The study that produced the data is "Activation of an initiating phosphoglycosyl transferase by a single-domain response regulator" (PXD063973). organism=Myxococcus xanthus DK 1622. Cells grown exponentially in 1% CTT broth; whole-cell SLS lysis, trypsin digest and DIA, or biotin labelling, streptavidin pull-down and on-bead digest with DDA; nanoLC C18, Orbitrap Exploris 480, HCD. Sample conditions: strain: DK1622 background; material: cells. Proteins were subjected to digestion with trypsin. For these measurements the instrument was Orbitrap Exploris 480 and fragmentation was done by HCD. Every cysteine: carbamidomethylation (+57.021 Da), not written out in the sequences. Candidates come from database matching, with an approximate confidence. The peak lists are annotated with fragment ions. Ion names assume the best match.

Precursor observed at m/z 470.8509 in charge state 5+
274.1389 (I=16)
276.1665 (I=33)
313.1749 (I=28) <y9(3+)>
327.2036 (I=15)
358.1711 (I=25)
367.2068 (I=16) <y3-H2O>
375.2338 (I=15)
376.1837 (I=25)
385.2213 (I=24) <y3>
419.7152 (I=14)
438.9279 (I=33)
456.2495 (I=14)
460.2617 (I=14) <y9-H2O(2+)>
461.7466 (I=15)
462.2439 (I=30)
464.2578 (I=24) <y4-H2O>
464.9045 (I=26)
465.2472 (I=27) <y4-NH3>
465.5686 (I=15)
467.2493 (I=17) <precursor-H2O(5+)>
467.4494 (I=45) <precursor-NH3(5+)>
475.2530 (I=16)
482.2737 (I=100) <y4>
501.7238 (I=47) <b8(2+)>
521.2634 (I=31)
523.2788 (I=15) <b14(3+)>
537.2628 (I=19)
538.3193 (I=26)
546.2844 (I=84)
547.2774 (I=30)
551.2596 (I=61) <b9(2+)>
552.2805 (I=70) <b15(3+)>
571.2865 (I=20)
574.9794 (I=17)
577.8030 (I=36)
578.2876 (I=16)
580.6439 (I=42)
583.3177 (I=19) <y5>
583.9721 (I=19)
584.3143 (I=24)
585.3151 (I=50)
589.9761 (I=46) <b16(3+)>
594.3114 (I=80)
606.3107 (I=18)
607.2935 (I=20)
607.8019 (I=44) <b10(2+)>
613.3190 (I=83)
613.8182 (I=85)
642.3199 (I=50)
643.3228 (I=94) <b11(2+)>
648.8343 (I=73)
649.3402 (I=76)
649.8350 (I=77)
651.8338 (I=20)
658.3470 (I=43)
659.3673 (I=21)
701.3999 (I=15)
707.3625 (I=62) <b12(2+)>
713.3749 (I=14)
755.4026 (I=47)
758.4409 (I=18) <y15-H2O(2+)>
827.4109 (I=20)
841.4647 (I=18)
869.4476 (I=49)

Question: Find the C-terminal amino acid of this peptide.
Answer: Lysine, i.e. K.

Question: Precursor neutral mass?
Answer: Taking the proton mass 1.00728 off the m/z and then multiplying by 5 gives 2349.218 Da.

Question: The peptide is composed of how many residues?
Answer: Length: 21 residues.

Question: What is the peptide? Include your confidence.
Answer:
  REDMERGQVLAKPGSITPHTK | very strong

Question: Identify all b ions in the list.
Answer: b8, b9, b10, b11, b12, b14, b15 and b16.

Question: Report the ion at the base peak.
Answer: The peak at m/z 482.2737 is y4: the last 4 residues (PHTK), charge 1+.

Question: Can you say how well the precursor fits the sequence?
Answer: Expected m/z 470.8517; deviation -1.8 ppm.